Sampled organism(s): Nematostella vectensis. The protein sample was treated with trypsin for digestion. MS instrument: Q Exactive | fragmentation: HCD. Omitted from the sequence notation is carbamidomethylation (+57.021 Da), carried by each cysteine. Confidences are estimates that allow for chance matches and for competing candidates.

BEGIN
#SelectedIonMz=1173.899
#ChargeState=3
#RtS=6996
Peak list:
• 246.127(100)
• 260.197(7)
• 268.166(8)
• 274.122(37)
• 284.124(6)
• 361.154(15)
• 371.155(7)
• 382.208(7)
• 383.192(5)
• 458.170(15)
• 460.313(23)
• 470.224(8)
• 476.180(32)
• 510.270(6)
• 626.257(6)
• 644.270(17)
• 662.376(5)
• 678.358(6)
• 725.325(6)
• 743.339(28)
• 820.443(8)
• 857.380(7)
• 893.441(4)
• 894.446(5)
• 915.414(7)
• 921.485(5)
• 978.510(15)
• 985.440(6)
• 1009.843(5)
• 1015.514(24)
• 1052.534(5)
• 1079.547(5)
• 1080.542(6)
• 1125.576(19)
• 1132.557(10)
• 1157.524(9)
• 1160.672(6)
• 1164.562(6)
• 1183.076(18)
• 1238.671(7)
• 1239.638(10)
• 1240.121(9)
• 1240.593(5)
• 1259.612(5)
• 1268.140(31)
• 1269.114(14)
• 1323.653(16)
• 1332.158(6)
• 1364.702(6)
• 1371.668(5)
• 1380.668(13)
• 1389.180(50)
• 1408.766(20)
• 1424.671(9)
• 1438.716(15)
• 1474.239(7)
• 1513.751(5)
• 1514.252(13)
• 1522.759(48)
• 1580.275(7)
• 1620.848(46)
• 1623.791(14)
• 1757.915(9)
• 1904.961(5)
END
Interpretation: CISDPAVNQGLTCAQFHPDGLIFGTGTSDSIIK
Reliability: 99%
Mods: only the fixed ones
Chemical formula: C152H239N41O51S2
Monoisotopic mass: 3518.6810 Da
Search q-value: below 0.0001
Source protein: Pre-mRNA-processing factor 19 (NEMVEDRAFT_v1g199033, A7RLW2)
Protein positions: 347-379
Taxon: Nematostella vectensis
Precursor neutral mass: 3518.675 Da
Matched peaks: 246.127 [a(2)], 1389.180 [y(26)²⁺], 1522.759 [y(29)²⁺], 1620.848 [y(16)], 274.122 [b(2)], 476.180 [b(4)], 1268.140 [y(24)²⁺], 743.339 [b(7)], 460.313 [y(4)], 1408.766 [y(14)], 1125.576 [y(11)], 1183.076 [y(22)²⁺], 644.270 [b(6)], 1323.653 [y(25)-NH3²⁺], 458.170 [b(4)-H2O], 978.510 [y(10)], 1438.716 [y(27)²⁺], 361.154 [b(3)], 1623.791 [y(31)²⁺], 1380.668 [y(26)-NH3²⁺], 1514.252 [y(29)-NH3²⁺], 1132.557 [y(21)²⁺], 1757.915 [y(17)], 820.443 [y(8)], 268.166 [int PAV], 371.155 [int SDPA], 260.197 [y(2)], 1238.671 [y(12)], 382.208 [int PAVN], 1474.239 [y(28)²⁺], 1580.275 [y(30)²⁺], 857.380 [b(8)], 725.325 [b(7)-H2O], 284.124 [int DPA], 510.270 [int PAVNQ], 985.440 [b(9)], 626.257 [b(6)-H2O], 1332.158 [y(25)²⁺], 1259.612 [y(24)-NH3²⁺], 383.192 [int DPAV], 662.376 [y(6)], 1052.534 [y(20)²⁺], 1513.751 [y(29)-H2O²⁺], 921.485 [y(9)], 1904.961 [y(18)]